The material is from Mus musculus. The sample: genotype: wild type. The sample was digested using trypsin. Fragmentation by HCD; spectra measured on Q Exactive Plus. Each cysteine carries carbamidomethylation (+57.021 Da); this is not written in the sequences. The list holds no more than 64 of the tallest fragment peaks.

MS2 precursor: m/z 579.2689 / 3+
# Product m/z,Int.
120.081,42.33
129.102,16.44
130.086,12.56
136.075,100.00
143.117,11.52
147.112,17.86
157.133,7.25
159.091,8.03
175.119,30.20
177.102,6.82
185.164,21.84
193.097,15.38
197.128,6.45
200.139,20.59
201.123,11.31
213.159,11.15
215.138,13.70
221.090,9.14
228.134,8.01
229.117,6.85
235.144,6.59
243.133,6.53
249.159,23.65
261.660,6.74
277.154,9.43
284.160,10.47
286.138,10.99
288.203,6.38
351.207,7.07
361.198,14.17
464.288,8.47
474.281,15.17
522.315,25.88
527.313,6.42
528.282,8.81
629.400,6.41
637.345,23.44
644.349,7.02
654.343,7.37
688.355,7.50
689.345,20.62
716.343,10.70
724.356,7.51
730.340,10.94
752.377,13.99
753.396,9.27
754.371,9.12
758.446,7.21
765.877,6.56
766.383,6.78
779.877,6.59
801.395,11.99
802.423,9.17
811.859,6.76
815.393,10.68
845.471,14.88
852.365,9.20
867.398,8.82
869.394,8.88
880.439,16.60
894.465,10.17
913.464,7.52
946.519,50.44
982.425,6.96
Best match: IEREPEDN[Deamidated]DYLWR [99%]
PTMs: deamidation on N8; Precursor mass error: -0.0 ppm; Matched intensity: 32%; Cleavages seen: 10 of 12; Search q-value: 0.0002; Neutral mass: 1734.785 Da; Residues the ladder does not order: R3-E4, P5-E6
Fragment ions:
mz,ion
136.08,imm. Y
159.09,imm. W
175.12,y1
215.14,a2
243.13,b2
361.20,y2
474.28,y3
528.28,b4
637.35,y4
752.38,y5
754.37,b6
811.86,y12^2
852.37,b7-NH3
867.40,y6
869.39,b7
982.43,y7